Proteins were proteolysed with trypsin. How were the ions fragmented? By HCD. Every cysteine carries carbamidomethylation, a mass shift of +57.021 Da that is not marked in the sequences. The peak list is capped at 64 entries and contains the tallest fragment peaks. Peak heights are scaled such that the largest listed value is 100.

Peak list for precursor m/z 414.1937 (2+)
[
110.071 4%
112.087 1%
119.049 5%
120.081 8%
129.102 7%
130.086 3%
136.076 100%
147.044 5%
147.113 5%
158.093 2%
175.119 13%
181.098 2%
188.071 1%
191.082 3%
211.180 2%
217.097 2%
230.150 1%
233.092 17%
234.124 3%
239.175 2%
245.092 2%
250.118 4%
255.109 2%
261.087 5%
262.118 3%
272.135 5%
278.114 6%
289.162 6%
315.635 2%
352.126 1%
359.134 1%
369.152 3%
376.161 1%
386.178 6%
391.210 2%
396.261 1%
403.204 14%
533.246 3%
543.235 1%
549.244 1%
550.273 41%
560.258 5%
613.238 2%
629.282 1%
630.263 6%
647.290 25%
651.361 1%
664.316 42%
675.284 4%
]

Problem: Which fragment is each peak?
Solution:
112.09  R-NH3 immonium
120.08  F immonium
136.08  Y immonium
158.09  y1-NH3
175.12  y1
234.12  NF-CO internal
250.12  a2
261.09  b2-NH3
262.12  NF internal
272.14  y2-NH3
278.11  b2
289.16  y2
376.16  NFN internal
386.18  y3-NH3
403.20  y3
533.25  y4-NH3
550.27  y4
647.29  y5-NH3
664.32  y5

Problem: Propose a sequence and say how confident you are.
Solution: YNFNNR
Match confidence: confident

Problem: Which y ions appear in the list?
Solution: y1, y2, y3, y4 and y5.

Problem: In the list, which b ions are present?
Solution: b2.